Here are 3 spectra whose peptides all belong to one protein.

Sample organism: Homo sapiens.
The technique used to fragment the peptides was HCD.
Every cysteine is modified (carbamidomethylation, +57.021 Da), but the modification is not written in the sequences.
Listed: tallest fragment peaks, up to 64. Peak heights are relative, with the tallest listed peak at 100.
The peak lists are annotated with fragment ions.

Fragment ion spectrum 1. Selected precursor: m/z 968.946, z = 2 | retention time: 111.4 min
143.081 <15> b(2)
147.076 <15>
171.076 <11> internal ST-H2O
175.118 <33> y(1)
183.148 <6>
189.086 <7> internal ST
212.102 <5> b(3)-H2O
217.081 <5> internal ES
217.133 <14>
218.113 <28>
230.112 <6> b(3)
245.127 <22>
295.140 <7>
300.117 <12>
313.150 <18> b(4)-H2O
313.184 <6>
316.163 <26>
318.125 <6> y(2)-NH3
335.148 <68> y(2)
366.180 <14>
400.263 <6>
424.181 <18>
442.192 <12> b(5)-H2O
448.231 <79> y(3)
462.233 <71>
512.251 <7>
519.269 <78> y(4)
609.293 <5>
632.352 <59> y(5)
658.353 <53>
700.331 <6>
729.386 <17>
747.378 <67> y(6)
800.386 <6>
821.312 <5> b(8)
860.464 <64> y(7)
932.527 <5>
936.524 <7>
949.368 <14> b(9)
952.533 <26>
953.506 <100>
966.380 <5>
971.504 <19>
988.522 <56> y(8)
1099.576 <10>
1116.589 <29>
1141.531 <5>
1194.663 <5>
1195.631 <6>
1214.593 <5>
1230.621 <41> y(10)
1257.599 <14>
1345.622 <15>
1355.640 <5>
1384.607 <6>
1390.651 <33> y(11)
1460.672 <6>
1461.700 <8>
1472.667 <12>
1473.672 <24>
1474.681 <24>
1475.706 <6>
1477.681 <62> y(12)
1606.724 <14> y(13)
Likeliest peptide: AASTESCNQQLDLALCR (confidence 99%)

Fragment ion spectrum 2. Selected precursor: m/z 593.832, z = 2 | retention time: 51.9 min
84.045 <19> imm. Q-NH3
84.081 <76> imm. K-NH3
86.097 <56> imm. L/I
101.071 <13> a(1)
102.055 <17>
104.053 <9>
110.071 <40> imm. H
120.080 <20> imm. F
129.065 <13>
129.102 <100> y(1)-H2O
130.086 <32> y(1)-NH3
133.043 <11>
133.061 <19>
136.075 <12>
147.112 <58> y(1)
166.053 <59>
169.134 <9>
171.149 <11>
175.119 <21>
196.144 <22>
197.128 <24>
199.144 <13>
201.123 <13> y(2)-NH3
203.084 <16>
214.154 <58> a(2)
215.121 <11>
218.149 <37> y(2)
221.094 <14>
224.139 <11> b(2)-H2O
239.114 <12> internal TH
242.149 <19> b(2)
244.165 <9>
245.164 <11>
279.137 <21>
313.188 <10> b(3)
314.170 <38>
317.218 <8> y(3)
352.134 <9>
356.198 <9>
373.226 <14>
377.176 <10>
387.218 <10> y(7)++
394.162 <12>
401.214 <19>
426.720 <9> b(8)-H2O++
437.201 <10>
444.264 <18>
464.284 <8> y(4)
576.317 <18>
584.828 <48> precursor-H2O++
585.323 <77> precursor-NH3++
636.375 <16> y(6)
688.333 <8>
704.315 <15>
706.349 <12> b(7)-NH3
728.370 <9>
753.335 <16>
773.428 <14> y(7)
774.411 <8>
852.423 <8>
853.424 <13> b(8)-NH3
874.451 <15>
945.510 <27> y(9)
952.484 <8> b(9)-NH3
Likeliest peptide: QIATHTAFVAK (confidence 99%)

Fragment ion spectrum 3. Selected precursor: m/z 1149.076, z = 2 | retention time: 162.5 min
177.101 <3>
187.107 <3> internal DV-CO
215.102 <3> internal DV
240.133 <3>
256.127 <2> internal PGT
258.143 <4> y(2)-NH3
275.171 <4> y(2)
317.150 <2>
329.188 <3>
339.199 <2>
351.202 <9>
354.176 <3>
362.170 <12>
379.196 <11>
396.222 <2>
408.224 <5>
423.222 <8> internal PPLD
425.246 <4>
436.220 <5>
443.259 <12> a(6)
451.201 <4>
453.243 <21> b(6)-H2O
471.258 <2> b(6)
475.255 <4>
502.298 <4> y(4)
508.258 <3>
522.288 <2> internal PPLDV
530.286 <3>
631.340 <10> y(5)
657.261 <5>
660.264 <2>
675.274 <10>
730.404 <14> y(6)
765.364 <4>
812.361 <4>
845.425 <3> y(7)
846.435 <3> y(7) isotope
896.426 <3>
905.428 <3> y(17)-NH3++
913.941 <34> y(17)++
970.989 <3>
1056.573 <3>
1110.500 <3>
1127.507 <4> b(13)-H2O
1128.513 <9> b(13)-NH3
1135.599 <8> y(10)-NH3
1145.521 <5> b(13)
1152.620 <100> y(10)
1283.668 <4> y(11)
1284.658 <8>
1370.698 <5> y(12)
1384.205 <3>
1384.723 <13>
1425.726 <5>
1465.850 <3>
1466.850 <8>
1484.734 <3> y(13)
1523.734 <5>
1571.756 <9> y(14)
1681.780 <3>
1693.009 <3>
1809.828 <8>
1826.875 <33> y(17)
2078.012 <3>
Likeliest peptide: GGVGSLPGTSNSMPPLDVENIQK (confidence 99%)

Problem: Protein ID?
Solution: Lamina-associated polypeptide 2, isoform alpha (TMPO, P42166).

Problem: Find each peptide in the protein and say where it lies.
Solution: GGVGSLPGTSNSMPPLDVENIQK (388-410), AASTESCNQQLDLALCR (555-571), QIATHTAFVAK (581-591).

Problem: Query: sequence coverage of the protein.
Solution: 51 of 694 residues covered (7%).